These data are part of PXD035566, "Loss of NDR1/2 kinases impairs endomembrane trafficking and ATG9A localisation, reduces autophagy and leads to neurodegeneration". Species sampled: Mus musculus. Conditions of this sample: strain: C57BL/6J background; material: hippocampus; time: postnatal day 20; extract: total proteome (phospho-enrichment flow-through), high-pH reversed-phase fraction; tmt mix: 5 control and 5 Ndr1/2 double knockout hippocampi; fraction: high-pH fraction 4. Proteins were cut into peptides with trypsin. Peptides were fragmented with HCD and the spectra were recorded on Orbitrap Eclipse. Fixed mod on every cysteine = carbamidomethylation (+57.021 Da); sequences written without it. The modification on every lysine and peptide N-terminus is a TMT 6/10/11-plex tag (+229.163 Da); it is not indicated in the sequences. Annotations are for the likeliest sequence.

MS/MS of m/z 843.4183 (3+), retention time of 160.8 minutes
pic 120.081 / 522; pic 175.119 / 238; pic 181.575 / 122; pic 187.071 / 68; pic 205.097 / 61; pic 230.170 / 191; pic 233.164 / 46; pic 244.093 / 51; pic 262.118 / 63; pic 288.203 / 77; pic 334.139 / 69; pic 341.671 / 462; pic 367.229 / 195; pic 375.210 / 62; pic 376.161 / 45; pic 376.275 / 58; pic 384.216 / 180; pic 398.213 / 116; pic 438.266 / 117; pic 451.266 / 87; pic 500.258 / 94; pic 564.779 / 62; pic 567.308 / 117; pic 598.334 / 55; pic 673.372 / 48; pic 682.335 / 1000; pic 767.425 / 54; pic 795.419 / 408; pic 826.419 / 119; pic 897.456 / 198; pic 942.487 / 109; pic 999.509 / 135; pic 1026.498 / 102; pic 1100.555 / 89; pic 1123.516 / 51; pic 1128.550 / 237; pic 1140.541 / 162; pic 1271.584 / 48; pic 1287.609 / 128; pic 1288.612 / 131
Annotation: b4 = 682.335; imm F = 120.081; b4²⁺ = 341.671; b5 = 795.419; y1 = 175.119; b8 = 1128.550; y7 = 897.456; b1 = 367.229; intact tag = 230.170; y9 = 1140.541; b7 = 999.509; y10 M+1 = 1288.612; y10 = 1287.609; y6 = 826.419; b3 = 567.308; b2 = 438.266; b5²⁺ = 398.213; b6 = 942.487; y8 = 1026.498; b7²⁺ = 500.258; a8 = 1100.555; y3 = 451.266; y2 = 288.203; int FGE = 334.139; int GE = 187.071; int FN = 262.118; b8²⁺ = 564.779; int FG = 205.097; y4 = 598.334; a5 = 767.425; int NE = 244.093; y9-NH3 = 1123.516; int NNF = 376.161
Top hit: HAEDIFGELFNEANNFYIR (confident)
Modified residues: only the fixed ones
Formula: C113[13C]4H167N28[15N]O34
Precursor mass error: -0.2 ppm
Bond coverage: 17 of 18
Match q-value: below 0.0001
Protein's organism: Mus musculus